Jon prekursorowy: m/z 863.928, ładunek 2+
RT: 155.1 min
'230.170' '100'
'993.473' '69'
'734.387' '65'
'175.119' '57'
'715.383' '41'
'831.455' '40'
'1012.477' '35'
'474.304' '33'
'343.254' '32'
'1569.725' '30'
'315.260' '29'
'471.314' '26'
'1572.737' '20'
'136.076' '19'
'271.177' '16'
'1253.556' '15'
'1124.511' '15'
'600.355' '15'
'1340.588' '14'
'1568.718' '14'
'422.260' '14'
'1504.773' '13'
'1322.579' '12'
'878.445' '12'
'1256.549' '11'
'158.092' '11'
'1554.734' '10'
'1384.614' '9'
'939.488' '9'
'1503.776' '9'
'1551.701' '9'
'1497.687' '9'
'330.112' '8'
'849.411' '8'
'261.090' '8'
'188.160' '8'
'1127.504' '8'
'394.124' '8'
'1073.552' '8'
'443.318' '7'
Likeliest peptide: [+229.1629]-LQEDYDMESVLR (99%)
Modified residues: a TMT 6/10/11-plex tag on the N-terminus | Elemental formula: C71[13C]4H120N17[15N]O26S | Theoretical neutral mass: 1725.8446 Da | Intensity explained: 77% | Cleavages seen: 10 of 11 | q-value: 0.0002 | Organism: Homo sapiens | Observed mass: 1725.841 Da | Order not fixed by the main ion series: V10-L11
Fragment assignments:
- 136.076: immonium Y
- 158.092: y1-NH3
- 175.119: y1
- 230.170: cleaved tag
- 261.090: internal ME
- 271.177: y2-NH3
- 315.260: a1
- 343.254: b1
- 394.124: internal DYD
- 443.318: a2
- 471.314: b2
- 474.304: y4
- 600.355: b3
- 715.383: b4
- 734.387: y6
- 849.411: y7
- 878.445: b5
- 993.473: b6
- 1012.477: y8
- 1124.511: b7
- 1127.504: y9
- 1253.556: b8
- 1256.549: y10
- 1322.579: b9-H2O
- 1340.588: b9
- 1384.614: y11

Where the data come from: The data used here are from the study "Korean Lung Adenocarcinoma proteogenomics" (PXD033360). The biological material was derived from Homo sapiens. Sample conditions: material: lung tissue; clinical group: never-smoker lung adenocarcinoma without EGFR or ALK alteration; extract: tryptic peptides, high-pH reversed-phase fraction, global proteome; fraction: 21. The enzyme used for digestion was trypsin. The spectra come from Q Exactive, and fragmentation was by HCD.